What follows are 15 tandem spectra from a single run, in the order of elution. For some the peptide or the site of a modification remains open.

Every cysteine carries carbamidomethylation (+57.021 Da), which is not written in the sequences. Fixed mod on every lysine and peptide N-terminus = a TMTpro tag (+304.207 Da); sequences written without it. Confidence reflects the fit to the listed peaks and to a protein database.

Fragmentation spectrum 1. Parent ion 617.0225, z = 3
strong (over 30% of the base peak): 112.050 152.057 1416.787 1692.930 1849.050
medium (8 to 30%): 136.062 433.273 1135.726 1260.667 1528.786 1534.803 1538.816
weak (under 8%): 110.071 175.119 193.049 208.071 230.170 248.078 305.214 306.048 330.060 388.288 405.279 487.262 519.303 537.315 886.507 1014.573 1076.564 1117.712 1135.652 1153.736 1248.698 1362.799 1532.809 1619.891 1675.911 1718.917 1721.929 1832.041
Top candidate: QPAGSGQKPQSR (confidence 0.90)
Fragment annotation: 175.119 is y1 +R, 487.262 is y4 +PQS, 1248.698 is y9, 1416.787 is y11 +PA, 433.273 is b1 +Q, 1362.799 is b8, 405.279 is a1, 1849.050 is prec, 305.214 is tag ion

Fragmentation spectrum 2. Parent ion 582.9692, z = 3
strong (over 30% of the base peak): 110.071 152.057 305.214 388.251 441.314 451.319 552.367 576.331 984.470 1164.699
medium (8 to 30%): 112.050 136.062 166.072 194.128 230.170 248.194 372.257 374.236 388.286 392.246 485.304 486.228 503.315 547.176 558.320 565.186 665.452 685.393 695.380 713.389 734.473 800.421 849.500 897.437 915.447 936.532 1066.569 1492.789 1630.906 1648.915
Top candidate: SPSHSDS[Phospho]LTK (confidence 0.99)
Fragment annotation: 451.319 is y1 +K, 552.367 is y2 +T, 665.452 is y3 +L, 392.246 is b1 +S, 576.331 is b3 +PS, 713.389 is b4 +H, 800.421 is b5 +S, 915.447 is b6 +D, 734.473 is y4-H3PO4, 849.500 is y5-H3PO4, 936.532 is y6-H3PO4, 558.320 is b3-H2O, 695.380 is b4-H2O, 897.437 is b6-H2O, 984.470 is b7-H3PO4, 685.393 is a4, 110.071 is imm. H, 305.214 is tag ion

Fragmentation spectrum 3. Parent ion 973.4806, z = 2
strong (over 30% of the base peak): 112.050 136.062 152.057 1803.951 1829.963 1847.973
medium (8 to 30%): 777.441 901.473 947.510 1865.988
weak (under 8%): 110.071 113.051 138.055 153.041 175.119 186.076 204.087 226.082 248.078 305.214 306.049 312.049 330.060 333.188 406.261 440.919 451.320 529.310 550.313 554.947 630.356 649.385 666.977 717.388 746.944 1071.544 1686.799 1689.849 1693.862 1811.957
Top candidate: TGSVQTS[Phospho]PSSTPVTGR (confidence 0.85); alternatively TGSVQT[Phospho]SPSSTPVTGR (confidence 0.10)
Too few site-determining ions to place the modification firmly.
Fragment annotation, taking the likeliest candidate: 175.119 is y1 +R, 333.188 is y3 +TG, 529.310 is y5 +PV, 630.356 is y6 +T, 717.388 is y7 +S, 901.473 is y9 +PS, 406.261 is b1 +T, 550.313 is b3 +GS, 649.385 is b4 +V, 777.441 is b5 +Q, 1071.544 is y11-H3PO4, 947.510 is b7-H3PO4, 305.214 is tag ion

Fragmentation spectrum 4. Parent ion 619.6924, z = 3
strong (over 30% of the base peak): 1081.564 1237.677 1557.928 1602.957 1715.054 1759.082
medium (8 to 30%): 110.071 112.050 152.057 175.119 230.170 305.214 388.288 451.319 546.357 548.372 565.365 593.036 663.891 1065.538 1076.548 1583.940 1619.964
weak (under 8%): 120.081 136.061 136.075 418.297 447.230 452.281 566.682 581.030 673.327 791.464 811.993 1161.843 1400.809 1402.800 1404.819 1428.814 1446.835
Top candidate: LQHS[Phospho]TSVLRK (confidence 0.55); alternatively LQHST[Phospho]SVLRK (confidence 0.20); alternatively LQHSTS[Phospho]VLRK (confidence 0.15)
Too few site-determining ions to place the modification firmly.
Fragment annotation, taking the likeliest candidate: 451.319 is y1 +K, 418.297 is b1 +L, 546.357 is b2 +Q, 110.071 is imm. H, 305.214 is tag ion

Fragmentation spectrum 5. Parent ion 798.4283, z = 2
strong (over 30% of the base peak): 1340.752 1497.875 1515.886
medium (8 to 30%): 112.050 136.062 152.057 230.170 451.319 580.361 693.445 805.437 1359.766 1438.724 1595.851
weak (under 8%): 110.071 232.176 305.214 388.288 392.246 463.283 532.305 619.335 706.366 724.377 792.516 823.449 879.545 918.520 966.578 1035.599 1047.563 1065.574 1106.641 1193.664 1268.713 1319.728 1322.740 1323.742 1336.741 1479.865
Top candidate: SAS[Phospho]SSVIEK (confidence 0.98)
Fragment annotation: 451.319 is y1 +K, 580.361 is y2 +E, 693.445 is y3 +I, 792.516 is y4 +V, 879.545 is y5 +S, 966.578 is y6 +S, 392.246 is b1 +S, 463.283 is b2 +A, 1035.599 is y7-H3PO4, 1106.641 is y8-H3PO4, 532.305 is b3-H3PO4, 619.335 is b4-H3PO4, 706.366 is b5-H3PO4, 805.437 is b6-H3PO4, 918.520 is b7-H3PO4, 1047.563 is b8-H3PO4, 1595.851 is prec, 305.214 is tag ion

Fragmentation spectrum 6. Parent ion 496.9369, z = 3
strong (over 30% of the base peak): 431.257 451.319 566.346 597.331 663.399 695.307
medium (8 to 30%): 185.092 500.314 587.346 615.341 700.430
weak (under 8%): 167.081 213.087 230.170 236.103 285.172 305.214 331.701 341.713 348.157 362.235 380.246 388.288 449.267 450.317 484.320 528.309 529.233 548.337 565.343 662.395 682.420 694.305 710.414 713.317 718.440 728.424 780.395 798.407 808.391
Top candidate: GS[Phospho]PSLPDK (confidence 0.99)
Fragment annotation: 451.319 is y1 +K, 566.346 is y2 +D, 663.399 is y3 +P, 362.235 is b1 +G, 529.233 is b2 +S[Phospho], 713.317 is b4 +PS, 548.337 is y2-H2O, 431.257 is b2-H3PO4, 528.309 is b3-H3PO4, 615.341 is b4-H3PO4, 695.307 is b4-H2O, 728.424 is b5-H3PO4, 808.391 is b5-H2O, 167.081 is int(PS-H2O), 185.092 is int(PS), 213.087 is int(PD), 305.214 is tag ion

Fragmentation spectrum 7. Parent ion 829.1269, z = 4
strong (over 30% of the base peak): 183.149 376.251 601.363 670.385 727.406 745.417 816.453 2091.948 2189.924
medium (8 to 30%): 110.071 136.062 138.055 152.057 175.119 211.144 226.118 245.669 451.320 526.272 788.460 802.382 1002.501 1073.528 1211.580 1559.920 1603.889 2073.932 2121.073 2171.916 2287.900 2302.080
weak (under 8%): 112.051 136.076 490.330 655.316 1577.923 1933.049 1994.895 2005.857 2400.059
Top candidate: APQSGAPLPSSTNEQHS[Phospho]S[Phospho]ASIFEHVDR (confidence 0.20); alternatively APQSGAPLPSS[Phospho]TNEQHSS[Phospho]ASIFEHVDR (confidence 0.15); alternatively APQSGAPLPSS[Phospho]TNEQHS[Phospho]SASIFEHVDR (confidence 0.15); alternatively APQSGAPLPS[Phospho]STNEQHSS[Phospho]ASIFEHVDR (confidence 0.10)
Too few site-determining ions to place the modification firmly.
Fragment annotation, taking the likeliest candidate: 175.119 is y1 +R, 526.272 is y4 +HVD, 655.316 is y5 +E, 802.382 is y6 +F, 1002.501 is y8 +SI, 1073.528 is y9 +A, 2287.900 is y19, 376.251 is b1 +A, 601.363 is b3 +PQ, 745.417 is b5 +SG, 816.453 is b6 +A, 2005.857 is y17-H3PO4, 2189.924 is y19-H3PO4, 2400.059 is y21-H3PO4, 670.385 is b4-H2O, 727.406 is b5-H2O, 788.460 is a6, 183.149 is int(PL-CO), 211.144 is int(PL), 226.118 is int(PQ), 110.071 is imm. H

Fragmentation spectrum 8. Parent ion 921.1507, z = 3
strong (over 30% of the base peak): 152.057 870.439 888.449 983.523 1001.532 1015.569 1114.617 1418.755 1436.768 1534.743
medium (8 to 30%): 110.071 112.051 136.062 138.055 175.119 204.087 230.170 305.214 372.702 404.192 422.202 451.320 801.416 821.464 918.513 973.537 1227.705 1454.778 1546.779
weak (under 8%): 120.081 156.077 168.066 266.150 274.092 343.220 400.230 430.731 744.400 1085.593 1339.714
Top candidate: ASGSHGSLLLPPASS[Phospho]PPPPQVPQR (confidence 0.85); alternatively ASGSHGSLLLPPAS[Phospho]SPPPPQVPQR (confidence 0.15)
Too few site-determining ions to place the modification firmly.
Fragment annotation, taking the likeliest candidate: 175.119 is y1 +R, 400.230 is y3 +PQ, 821.464 is y7, 918.513 is y8 +P, 1015.569 is y9 +P, 1534.743 is y14, 744.400 is b5, 372.702 is b5^2+, 801.416 is b6 +G, 888.449 is b7 +S, 1001.532 is b8 +L, 1114.617 is b9 +L, 1227.705 is b10 +L, 1339.714 is y13-H3PO4, 1436.768 is y14-H3PO4, 870.439 is b7-H2O, 983.523 is b8-H2O, 973.537 is a8, 266.150 is int(PPA), 110.071 is imm. H, 305.214 is tag ion

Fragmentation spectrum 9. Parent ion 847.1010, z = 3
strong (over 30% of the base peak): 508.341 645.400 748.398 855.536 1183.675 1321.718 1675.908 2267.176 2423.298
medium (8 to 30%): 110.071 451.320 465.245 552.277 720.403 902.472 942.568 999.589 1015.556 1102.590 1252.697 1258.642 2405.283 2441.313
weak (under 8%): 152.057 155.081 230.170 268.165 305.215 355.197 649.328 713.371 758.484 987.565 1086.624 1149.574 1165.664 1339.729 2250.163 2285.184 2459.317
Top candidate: CSPVPGLSSS[Phospho]PSGSPLHGK (confidence 0.95)
Fragment annotation: 451.320 is y1 +K, 508.341 is y2 +G, 645.400 is y3 +H, 758.484 is y4 +L, 855.536 is y5 +P, 942.568 is y6 +S, 999.589 is y7 +G, 1086.624 is y8 +S, 1183.675 is y9 +P, 465.245 is b1 +C, 552.277 is b2 +S, 649.328 is b3 +P, 748.398 is b4 +V, 902.472 is b6 +PG, 1015.556 is b7 +L, 1102.590 is b8 +S, 1165.664 is y9-H2O, 1252.697 is y10-H3PO4, 1339.729 is y11-H3PO4, 1258.642 is b10-H3PO4, 720.403 is a4, 987.565 is a7, 155.081 is int(PG), 268.165 is int(PGL), 355.197 is int(PGLS), 110.071 is imm. H, 305.215 is tag ion

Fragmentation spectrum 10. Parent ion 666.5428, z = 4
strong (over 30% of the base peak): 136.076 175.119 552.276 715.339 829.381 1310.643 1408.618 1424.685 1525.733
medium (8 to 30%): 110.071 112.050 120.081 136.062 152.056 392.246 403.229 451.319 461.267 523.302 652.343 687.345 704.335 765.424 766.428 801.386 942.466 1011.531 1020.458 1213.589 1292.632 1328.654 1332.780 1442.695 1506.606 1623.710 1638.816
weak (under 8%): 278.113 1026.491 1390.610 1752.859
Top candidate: SCYNLT[Phospho]NPSDSGRGSS[Phospho]LLDR (confidence 0.20); alternatively SCYNLT[Phospho]NPSDS[Phospho]GRGSSLLDR (confidence 0.15); alternatively SCYNLT[Phospho]NPSDSGRGS[Phospho]SLLDR (confidence 0.15); alternatively SCYNLT[Phospho]NPS[Phospho]DSGRGSSLLDR (confidence 0.10)
Too few site-determining ions to place the modification firmly.
Fragment annotation, taking the likeliest candidate: 175.119 is y1 +R, 403.229 is y3 +LD, 392.246 is b1 +S, 552.276 is b2 +C, 715.339 is b3 +Y, 829.381 is b4 +N, 942.466 is b5 +L, 1328.654 is y13-H3PO4, 1408.618 is y13-H2O, 1442.695 is y14-H3PO4, 1623.710 is y15-H3PO4, 687.345 is a3, 801.386 is a4, 278.113 is int(YN), 136.076 is imm. Y

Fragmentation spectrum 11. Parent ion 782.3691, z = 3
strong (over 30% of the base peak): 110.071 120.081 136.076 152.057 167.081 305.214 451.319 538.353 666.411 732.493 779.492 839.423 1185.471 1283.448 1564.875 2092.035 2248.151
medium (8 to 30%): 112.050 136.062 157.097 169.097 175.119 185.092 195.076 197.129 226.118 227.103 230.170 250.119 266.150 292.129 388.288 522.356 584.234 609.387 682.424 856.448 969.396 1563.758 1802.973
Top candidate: M[Oxidation]SDS[Phospho]MDTDPSVLGASK (confidence 0.40); alternatively MSDS[Phospho]M[Oxidation]DTDPSVLGASK (confidence 0.25); alternatively MS[Phospho]DSM[Oxidation]DTDPSVLGASK (confidence 0.20)
Too few site-determining ions to place the modification firmly.
Fragment annotation, taking the likeliest candidate: 451.319 is y1 +K, 538.353 is y2 +S, 609.387 is y3 +A, 666.411 is y4 +G, 779.492 is y5 +L, 1283.448 is b8, 969.396 is b6-H3PO4, 1185.471 is b8-H3PO4, 305.214 is tag ion

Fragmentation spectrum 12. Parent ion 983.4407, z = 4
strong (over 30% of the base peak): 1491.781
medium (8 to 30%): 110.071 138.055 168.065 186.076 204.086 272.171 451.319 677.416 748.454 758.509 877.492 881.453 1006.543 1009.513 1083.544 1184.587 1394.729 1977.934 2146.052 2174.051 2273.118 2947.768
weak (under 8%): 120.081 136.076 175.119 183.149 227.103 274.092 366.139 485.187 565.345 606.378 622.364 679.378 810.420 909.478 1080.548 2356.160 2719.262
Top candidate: TSLAAEENDS[Phospho]S[Phospho]SEGPEEEIPPLTSSGETGPPVPR (confidence 0.30); alternatively TSLAAEENDS[Phospho]SS[Phospho]EGPEEEIPPLTSSGETGPPVPR (confidence 0.30); alternatively TSLAAEENDSS[Phospho]S[Phospho]EGPEEEIPPLTSSGETGPPVPR (confidence 0.25)
Too few site-determining ions to place the modification firmly.
Fragment annotation, taking the likeliest candidate: 175.119 is y1 +R, 272.171 is y2 +P, 565.345 is y5 +PPV, 622.364 is y6 +G, 909.478 is y9 +GET, 1083.544 is y11 +SS, 1184.587 is y12 +T, 1394.729 is y14 +PL, 1491.781 is y15 +P, 2146.052 is y21, 606.378 is b3 +TSL, 677.416 is b4 +A, 748.454 is b5 +A, 877.492 is b6 +E, 1006.543 is b7 +E, 227.103 is int(PE), 485.187 is int(PEEE)

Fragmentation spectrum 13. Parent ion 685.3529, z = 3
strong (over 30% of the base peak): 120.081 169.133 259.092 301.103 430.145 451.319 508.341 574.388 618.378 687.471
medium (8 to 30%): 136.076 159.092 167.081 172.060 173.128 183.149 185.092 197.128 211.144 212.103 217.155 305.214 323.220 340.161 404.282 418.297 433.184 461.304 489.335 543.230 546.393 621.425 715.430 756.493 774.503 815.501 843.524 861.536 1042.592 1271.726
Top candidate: VGLLSSPNQASS[Phospho]PGGTVV (confidence 0.75); alternatively VGLLSSPNQAS[Phospho]SPGGTVV (confidence 0.10)
Too few site-determining ions to place the modification firmly.
Fragment annotation, taking the likeliest candidate: 217.155 is y2 +VV, 404.282 is b1 +V, 461.304 is b2 +G, 574.388 is b3 +L, 687.471 is b4 +L, 774.503 is b5 +S, 861.536 is b6 +S, 1271.726 is b10, 756.493 is b5-H2O, 843.524 is b6-H2O, 546.393 is a3, 212.103 is int(PGG), 340.161 is int(PNQ), 305.214 is tag ion

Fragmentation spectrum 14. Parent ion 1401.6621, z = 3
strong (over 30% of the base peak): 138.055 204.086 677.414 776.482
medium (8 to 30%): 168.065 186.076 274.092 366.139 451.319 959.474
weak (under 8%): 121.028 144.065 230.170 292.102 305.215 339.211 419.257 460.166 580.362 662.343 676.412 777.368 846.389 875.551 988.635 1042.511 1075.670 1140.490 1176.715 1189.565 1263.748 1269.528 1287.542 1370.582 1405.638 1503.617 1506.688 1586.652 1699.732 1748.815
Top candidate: NQDDS[Phospho]LTETDTLEITDQDMFGDASTSLVVPEK (confidence 0.98)
Fragment annotation: 451.319 is y1 +K, 580.362 is y2 +E, 677.414 is y3 +P, 339.211 is y3^2+, 776.482 is y4 +V, 875.551 is y5 +V, 988.635 is y6 +L, 1075.670 is y7 +S, 1176.715 is y8 +T, 1263.748 is y9 +S, 419.257 is b1 +N, 662.343 is b3 +QD, 777.368 is b4 +D, 1287.542 is b8, 1503.617 is b10 +TD, 846.389 is b5-H3PO4, 959.474 is b6-H3PO4, 1140.490 is b7-H2O, 1189.565 is b8-H3PO4, 1269.528 is b8-H2O, 1370.582 is b9-H2O, 1405.638 is b10-H3PO4, 1506.688 is b11-H3PO4, 1586.652 is b11-H2O, 1699.732 is b12-H2O, 1748.815 is b13-H3PO4, 460.166 is int(TDQD), 305.215 is tag ion

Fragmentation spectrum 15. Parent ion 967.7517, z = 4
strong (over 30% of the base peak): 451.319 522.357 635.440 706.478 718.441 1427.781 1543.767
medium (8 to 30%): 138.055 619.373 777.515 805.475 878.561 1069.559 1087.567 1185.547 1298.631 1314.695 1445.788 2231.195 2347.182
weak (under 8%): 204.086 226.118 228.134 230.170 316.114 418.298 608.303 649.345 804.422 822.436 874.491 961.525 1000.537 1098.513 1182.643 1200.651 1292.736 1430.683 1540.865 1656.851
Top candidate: LSNVSS[Phospho]SGSINLLES[Phospho]PQLATLAEDVTAALAK (confidence 0.60); alternatively LSNVSSS[Phospho]GSINLLES[Phospho]PQLATLAEDVTAALAK (confidence 0.15); alternatively LSNVSS[Phospho]SGSINLLESPQLAT[Phospho]LAEDVTAALAK (confidence 0.15)
Too few site-determining ions to place the modification firmly.
Fragment annotation, taking the likeliest candidate: 451.319 is y1 +K, 522.357 is y2 +A, 635.440 is y3 +L, 706.478 is y4 +A, 777.515 is y5 +A, 878.561 is y6 +T, 1292.736 is y10, 418.298 is b1 +L, 619.373 is b3 +SN, 718.441 is b4 +V, 805.475 is b5 +S, 1430.683 is b11, 1543.767 is b12 +L, 1656.851 is b13 +L, 874.491 is b6-H3PO4, 961.525 is b7-H3PO4, 1098.513 is b8-H2O, 1185.547 is b9-H2O, 1298.631 is b10-H2O, 1445.788 is b12-H3PO4, 226.118 is int(PQ), 228.134 is int(IN), 316.114 is int(AED)

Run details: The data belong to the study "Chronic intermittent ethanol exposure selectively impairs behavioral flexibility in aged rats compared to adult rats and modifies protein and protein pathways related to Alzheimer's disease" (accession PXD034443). Source organism: Rattus norvegicus. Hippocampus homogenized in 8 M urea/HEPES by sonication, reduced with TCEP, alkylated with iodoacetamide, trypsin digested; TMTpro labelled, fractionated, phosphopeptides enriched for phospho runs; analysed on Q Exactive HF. Sample conditions: material: hippocampus; time: young adult (8 weeks old at start); extract: phosphopeptide enrichment; tmt mix: ethanol gavage and water gavage rats; fraction: 10. Digestion enzyme: trypsin. Recorded on Q Exactive HF.